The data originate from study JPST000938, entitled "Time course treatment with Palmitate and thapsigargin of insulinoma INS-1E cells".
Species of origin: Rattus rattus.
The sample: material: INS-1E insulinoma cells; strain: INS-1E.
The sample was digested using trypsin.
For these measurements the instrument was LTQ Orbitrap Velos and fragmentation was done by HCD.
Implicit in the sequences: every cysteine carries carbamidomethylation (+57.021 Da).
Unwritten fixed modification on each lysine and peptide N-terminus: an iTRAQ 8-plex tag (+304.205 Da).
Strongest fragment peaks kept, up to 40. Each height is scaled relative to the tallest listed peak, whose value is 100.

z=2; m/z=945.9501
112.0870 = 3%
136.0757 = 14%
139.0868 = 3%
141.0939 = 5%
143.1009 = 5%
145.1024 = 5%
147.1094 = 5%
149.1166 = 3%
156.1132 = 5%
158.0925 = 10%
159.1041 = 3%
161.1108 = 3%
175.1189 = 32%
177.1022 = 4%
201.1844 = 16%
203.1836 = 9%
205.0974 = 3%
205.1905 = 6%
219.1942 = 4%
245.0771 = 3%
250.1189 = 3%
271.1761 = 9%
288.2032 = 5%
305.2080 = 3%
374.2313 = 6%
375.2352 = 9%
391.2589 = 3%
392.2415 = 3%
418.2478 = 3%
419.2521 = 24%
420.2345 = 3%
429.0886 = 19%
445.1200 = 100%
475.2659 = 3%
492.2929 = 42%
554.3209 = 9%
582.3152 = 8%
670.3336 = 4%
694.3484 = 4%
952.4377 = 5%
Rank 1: NYLEDEESDGFLR, 0.99
Calculated mass: 1889.8950 Da
Error: -4.9 ppm
Bonds covered: 7 of 12
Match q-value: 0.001
Observed mass: 1889.886 Da
What each peak is:
  175.1189 y1
  288.2032 y2
  492.2929 y4
  694.3484 y6
  952.4377 y8
  419.2521 b1
  582.3152 b2
  158.0925 y1-NH3
  271.1761 y2-NH3
  418.2478 y3-NH3
  475.2659 y4-NH3
  391.2589 a1
  554.3209 a2
  177.1022 internal-GF-CO
  205.0974 internal-GF
  245.0771 internal-ED
  112.0870 immonium R-NH3
  136.0757 immonium Y
  305.2080 whole tag